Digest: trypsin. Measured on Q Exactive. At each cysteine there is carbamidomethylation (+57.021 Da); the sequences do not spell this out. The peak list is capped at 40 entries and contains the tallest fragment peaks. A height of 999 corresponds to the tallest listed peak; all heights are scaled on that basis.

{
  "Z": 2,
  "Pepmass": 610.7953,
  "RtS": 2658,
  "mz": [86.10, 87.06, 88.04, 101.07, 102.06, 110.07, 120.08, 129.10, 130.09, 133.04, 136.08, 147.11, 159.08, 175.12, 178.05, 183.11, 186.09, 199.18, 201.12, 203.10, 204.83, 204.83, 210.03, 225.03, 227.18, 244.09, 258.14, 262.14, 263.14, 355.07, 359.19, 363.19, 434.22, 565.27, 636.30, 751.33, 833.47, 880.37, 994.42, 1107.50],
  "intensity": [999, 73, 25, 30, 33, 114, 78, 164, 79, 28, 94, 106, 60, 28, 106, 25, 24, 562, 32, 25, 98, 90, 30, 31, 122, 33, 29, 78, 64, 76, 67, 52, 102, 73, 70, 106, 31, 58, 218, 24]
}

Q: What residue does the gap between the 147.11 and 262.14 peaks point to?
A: The spacing of 115.03 matches aspartate (D), whose residue mass is 115.03.

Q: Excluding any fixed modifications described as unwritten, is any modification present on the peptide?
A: No, nothing to report.

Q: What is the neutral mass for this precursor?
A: Neutral mass: 1219.576 Da; formula: (m/z − 1.00728) × 2.

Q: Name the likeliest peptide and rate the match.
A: LLNEDAMATDK (almost certain)

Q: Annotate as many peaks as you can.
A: 147.11: y_1, 262.14: y_2, 363.19: y_3, 434.22: y_4, 565.27: y_5, 636.30: y_6, 751.33: y_7, 880.37: y_8, 994.42: y_9, 1107.50: y_10, 227.18: b_2, 129.10: y_1-H2O, 130.09: y_1-NH3, 199.18: a_2, 244.09: internal NE, 86.10: imm. L/I, 87.06: imm. N, 88.04: imm. D, 102.06: imm. E

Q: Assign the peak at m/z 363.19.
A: m/z 363.19 is identified as y_3, representing the last 3 residues (TDK), charge 1+.

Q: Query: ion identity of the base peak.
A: m/z 86.10, ion imm. L/I, the immonium ion of leucine or isoleucine.

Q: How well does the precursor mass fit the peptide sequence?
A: The expected m/z is 610.7950, making the error +0.5 ppm.

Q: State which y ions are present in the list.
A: y1, y2, y3, y4, y5, y6, y7, y8, y9 and y10.